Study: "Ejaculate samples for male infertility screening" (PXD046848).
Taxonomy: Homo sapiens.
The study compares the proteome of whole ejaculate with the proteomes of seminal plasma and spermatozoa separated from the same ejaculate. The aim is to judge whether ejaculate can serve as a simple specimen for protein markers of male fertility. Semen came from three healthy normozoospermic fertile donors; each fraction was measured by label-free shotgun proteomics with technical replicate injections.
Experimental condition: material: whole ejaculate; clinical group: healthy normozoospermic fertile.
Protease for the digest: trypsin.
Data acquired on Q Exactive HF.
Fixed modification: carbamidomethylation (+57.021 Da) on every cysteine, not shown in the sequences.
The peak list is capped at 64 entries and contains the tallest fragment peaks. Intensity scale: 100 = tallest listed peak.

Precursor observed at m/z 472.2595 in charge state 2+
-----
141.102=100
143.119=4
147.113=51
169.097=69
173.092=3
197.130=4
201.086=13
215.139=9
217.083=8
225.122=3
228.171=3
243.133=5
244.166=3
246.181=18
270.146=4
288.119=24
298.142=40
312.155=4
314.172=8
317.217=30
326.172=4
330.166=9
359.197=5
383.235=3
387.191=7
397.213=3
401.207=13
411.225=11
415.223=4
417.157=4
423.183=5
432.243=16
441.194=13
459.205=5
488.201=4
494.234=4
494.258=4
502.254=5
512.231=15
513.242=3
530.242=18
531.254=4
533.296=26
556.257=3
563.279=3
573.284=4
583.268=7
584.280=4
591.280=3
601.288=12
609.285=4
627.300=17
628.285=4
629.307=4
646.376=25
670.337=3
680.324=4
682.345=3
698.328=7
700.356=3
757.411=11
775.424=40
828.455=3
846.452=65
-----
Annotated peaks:
147.11	y1+
246.18	y2+
317.22	y3+
432.24	y4+
533.30	y5+
646.38	y6+
775.42	y7+
846.45	y8+
169.10	b2+
298.14	b3+
411.23	b4+
627.30	b6+
698.33	b7+
228.17	y2-H2O+
415.22	y4-NH3+
757.41	y7-H2O+
828.46	y8-H2O+
494.26	b5-H2O+
609.29	b6-H2O+
680.32	b7-H2O+
141.10	a2+
270.15	a3+
670.34	a7+
173.09	internal AE-CO
197.13	internal LT-H2O
201.09	internal AE
215.14	internal LT
217.08	internal TD
225.12	internal EL-H2O
243.13	internal EL
288.12	internal TDA
312.16	internal LTD-H2O
314.17	internal AEL
330.17	internal LTD
459.21	internal ELTD
Proposed peptide: PAELTDAVK - 99%
PTMs: none | Calculated monoisotopic mass: 942.5022 Da | Matched intensity: 80% | Cleavages seen: 8 of 8